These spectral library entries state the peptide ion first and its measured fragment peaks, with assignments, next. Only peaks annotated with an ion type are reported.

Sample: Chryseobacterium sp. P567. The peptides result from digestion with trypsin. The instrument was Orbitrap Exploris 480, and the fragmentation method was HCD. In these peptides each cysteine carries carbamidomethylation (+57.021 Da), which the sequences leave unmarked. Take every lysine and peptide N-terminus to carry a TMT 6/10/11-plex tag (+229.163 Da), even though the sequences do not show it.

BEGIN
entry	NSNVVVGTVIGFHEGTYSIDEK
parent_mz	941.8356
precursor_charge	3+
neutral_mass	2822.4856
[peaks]
m/z: 110.071 relInt: 999 label: immonium H;
m/z: 120.081 relInt: 170 label: immonium F;
m/z: 230.170 relInt: 400 label: tag ion;
m/z: 239.113 relInt: 68 label: internal HE-CO;
m/z: 257.140 relInt: 66 label: internal FH-CO;
m/z: 267.108 relInt: 181 label: internal HE;
m/z: 285.134 relInt: 96 label: internal FH;
m/z: 342.155 relInt: 81 label: internal GFH;
m/z: 344.213 relInt: 100 label: b1;
m/z: 376.275 relInt: 274 label: y1;
m/z: 431.244 relInt: 56 label: b2;
m/z: 471.198 relInt: 67 label: internal GFHE;
m/z: 505.318 relInt: 608 label: y2;
m/z: 545.287 relInt: 235 label: b3;
m/z: 616.361 relInt: 127 label: a4;
m/z: 620.345 relInt: 355 label: y3;
m/z: 644.355 relInt: 542 label: b4;
m/z: 695.345 relInt: 60 label: y10-H2O²⁺;
m/z: 704.350 relInt: 311 label: y10²⁺;
m/z: 733.428 relInt: 185 label: y4;
m/z: 743.424 relInt: 829 label: b5;
m/z: 777.434 relInt: 150 label: b13²⁺;
m/z: 806.395 relInt: 94 label: y12²⁺;
m/z: 820.459 relInt: 433 label: y5;
m/z: 841.955 relInt: 173 label: b14²⁺;
m/z: 842.492 relInt: 525 label: b6;
m/z: 870.466 relInt: 101 label: b15²⁺;
m/z: 899.512 relInt: 210 label: b7;
m/z: 911.984 relInt: 103 label: b16-H2O²⁺;
m/z: 920.989 relInt: 51 label: b16²⁺;
m/z: 921.490 relInt: 63 label: b16²⁺ 13C;
m/z: 935.831 relInt: 124 label: prec-H2O³⁺;
m/z: 982.550 relInt: 228 label: b8-H2O;
m/z: 983.527 relInt: 360 label: y6;
m/z: 1000.561 relInt: 386 label: b8;
m/z: 1081.618 relInt: 162 label: b9-H2O;
m/z: 1084.569 relInt: 172 label: y7;
m/z: 1099.629 relInt: 303 label: b9;
m/z: 1123.582 relInt: 64 label: y8-H2O;
m/z: 1141.592 relInt: 735 label: y8;
m/z: 1212.714 relInt: 204 label: b10;
m/z: 1252.615 relInt: 101 label: y9-H2O;
m/z: 1269.736 relInt: 220 label: b11;
m/z: 1388.808 relInt: 77 label: a12;
m/z: 1407.694 relInt: 176 label: y10;
m/z: 1416.802 relInt: 223 label: b12;
m/z: 1611.782 relInt: 120 label: y12
END
Certainty: 0.99

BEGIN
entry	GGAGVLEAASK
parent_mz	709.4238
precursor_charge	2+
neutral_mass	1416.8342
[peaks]
m/z: 230.170 relInt: 999 label: tag ion;
m/z: 243.133 relInt: 23 label: internal LE;
m/z: 259.197 relInt: 48 label: a1;
m/z: 287.191 relInt: 173 label: b1;
m/z: 316.217 relInt: 48 label: a2;
m/z: 344.213 relInt: 146 label: b2;
m/z: 376.276 relInt: 313 label: y1;
m/z: 387.255 relInt: 163 label: a3;
m/z: 415.250 relInt: 240 label: b3;
m/z: 444.277 relInt: 28 label: a4;
m/z: 463.308 relInt: 440 label: y2;
m/z: 472.271 relInt: 354 label: b4;
m/z: 534.344 relInt: 372 label: y3;
m/z: 543.345 relInt: 374 label: a5;
m/z: 571.340 relInt: 670 label: b5;
m/z: 605.381 relInt: 566 label: y4;
m/z: 656.430 relInt: 50 label: a6;
m/z: 684.424 relInt: 394 label: b6;
m/z: 700.419 relInt: 337 label: prec-H2O²⁺;
m/z: 716.415 relInt: 53 label: y5-H2O;
m/z: 734.423 relInt: 410 label: y5;
m/z: 785.470 relInt: 104 label: a7;
m/z: 813.465 relInt: 672 label: b7;
m/z: 847.507 relInt: 503 label: y6;
m/z: 856.503 relInt: 51 label: a8;
m/z: 884.501 relInt: 418 label: b8;
m/z: 927.544 relInt: 39 label: a9;
m/z: 946.574 relInt: 85 label: y7;
m/z: 955.540 relInt: 387 label: b9;
m/z: 1003.597 relInt: 228 label: y8;
m/z: 1024.559 relInt: 33 label: b10-H2O;
m/z: 1042.572 relInt: 201 label: b10;
m/z: 1074.634 relInt: 97 label: y9;
m/z: 1131.652 relInt: 124 label: y10
END
Certainty: 0.99

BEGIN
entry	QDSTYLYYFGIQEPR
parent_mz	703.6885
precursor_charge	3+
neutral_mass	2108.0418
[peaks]
m/z: 120.081 relInt: 134 label: immonium F;
m/z: 136.076 relInt: 999 label: immonium Y;
m/z: 158.092 relInt: 11 label: y1-NH3;
m/z: 175.119 relInt: 48 label: y1;
m/z: 205.097 relInt: 10 label: internal FG;
m/z: 230.170 relInt: 29 label: tag ion;
m/z: 249.160 relInt: 22 label: internal YL-CO;
m/z: 255.145 relInt: 79 label: y2-NH3;
m/z: 258.108 relInt: 17 label: internal QE;
m/z: 272.172 relInt: 237 label: y2;
m/z: 277.154 relInt: 13 label: internal YL;
m/z: 283.144 relInt: 41 label: internal YF-CO;
m/z: 299.139 relInt: 45 label: internal YY-CO;
m/z: 299.171 relInt: 15 label: internal GIQ;
m/z: 311.139 relInt: 16 label: internal YF;
m/z: 327.134 relInt: 13 label: internal YY;
m/z: 358.229 relInt: 20 label: b1;
m/z: 368.160 relInt: 20 label: internal YFG;
m/z: 401.214 relInt: 32 label: y3;
m/z: 473.256 relInt: 48 label: b2;
m/z: 511.262 relInt: 11 label: y4-H2O;
m/z: 512.245 relInt: 16 label: y4-NH3;
m/z: 529.273 relInt: 90 label: y4;
m/z: 560.288 relInt: 38 label: b3;
m/z: 633.340 relInt: 27 label: a4;
m/z: 642.358 relInt: 52 label: y5;
m/z: 661.335 relInt: 210 label: b4;
m/z: 682.351 relInt: 12 label: y6-NH3;
m/z: 699.378 relInt: 329 label: y6;
m/z: 796.403 relInt: 75 label: a5;
m/z: 806.387 relInt: 43 label: b5-H2O;
m/z: 824.397 relInt: 410 label: b5;
m/z: 846.445 relInt: 277 label: y7;
m/z: 909.487 relInt: 44 label: a6;
m/z: 937.481 relInt: 381 label: b6;
m/z: 1009.509 relInt: 180 label: y8;
m/z: 1072.551 relInt: 29 label: a7;
m/z: 1100.545 relInt: 160 label: b7;
m/z: 1172.573 relInt: 87 label: y9;
m/z: 1263.607 relInt: 22 label: b8;
m/z: 1285.658 relInt: 16 label: y10
END
Certainty: 0.99

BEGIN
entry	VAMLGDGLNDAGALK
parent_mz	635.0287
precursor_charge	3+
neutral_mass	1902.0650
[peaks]
m/z: 143.118 relInt: 34 label: internal LG-CO;
m/z: 171.113 relInt: 49 label: internal LG;
m/z: 230.077 relInt: 104 label: internal ND;
m/z: 230.170 relInt: 181 label: tag ion;
m/z: 286.140 relInt: 33 label: internal LGD;
m/z: 301.244 relInt: 71 label: a1;
m/z: 315.130 relInt: 52 label: internal DAGA;
m/z: 329.239 relInt: 205 label: b1;
m/z: 376.276 relInt: 369 label: y1;
m/z: 400.276 relInt: 94 label: b2;
m/z: 489.360 relInt: 334 label: y2;
m/z: 531.316 relInt: 284 label: b3;
m/z: 543.370 relInt: 999 label: y3-NH3;
m/z: 560.397 relInt: 122 label: y3;
m/z: 617.418 relInt: 425 label: y4;
m/z: 644.400 relInt: 214 label: b4;
m/z: 688.455 relInt: 142 label: y5;
m/z: 701.421 relInt: 101 label: b5;
m/z: 803.481 relInt: 61 label: y6;
m/z: 816.447 relInt: 197 label: b6;
m/z: 873.469 relInt: 454 label: b7;
m/z: 917.524 relInt: 51 label: y7;
m/z: 958.557 relInt: 41 label: a8;
m/z: 986.552 relInt: 86 label: b8
END
Certainty: 0.99